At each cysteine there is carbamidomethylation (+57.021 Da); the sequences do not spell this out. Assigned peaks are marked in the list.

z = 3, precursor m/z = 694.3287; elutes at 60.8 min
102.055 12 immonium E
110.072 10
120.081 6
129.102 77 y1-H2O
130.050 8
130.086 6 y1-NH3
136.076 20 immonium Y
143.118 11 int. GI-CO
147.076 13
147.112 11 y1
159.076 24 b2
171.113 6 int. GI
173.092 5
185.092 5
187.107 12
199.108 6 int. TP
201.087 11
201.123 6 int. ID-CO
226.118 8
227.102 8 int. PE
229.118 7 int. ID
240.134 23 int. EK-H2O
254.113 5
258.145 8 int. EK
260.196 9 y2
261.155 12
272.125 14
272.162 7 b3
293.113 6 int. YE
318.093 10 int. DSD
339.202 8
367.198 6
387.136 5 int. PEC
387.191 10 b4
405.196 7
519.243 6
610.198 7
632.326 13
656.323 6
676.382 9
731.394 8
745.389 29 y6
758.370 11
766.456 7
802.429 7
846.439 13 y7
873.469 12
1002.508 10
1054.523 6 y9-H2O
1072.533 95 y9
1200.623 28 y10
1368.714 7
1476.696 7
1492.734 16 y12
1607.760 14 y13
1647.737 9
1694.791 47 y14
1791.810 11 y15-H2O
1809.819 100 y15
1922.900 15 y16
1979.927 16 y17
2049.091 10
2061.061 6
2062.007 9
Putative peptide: TGIDSDYEKPETPECVLK
Match probability: 99%
Not ruled out: -
PTMs: only the fixed ones
Elemental formula: C89H141N21O34S
Theoretical neutral mass: 2079.9671 Da
Error: -1.3 ppm
Explained intensity: 70%
Cleavages seen: 12 of 17
Stretches of unproven order: Y7-E8, P10-E11, P13-V16

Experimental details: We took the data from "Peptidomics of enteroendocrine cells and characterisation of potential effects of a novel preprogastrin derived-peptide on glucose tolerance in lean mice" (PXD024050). Sample species: Mus musculus. Undigested sample; no protease applied. Data acquired on Q Exactive.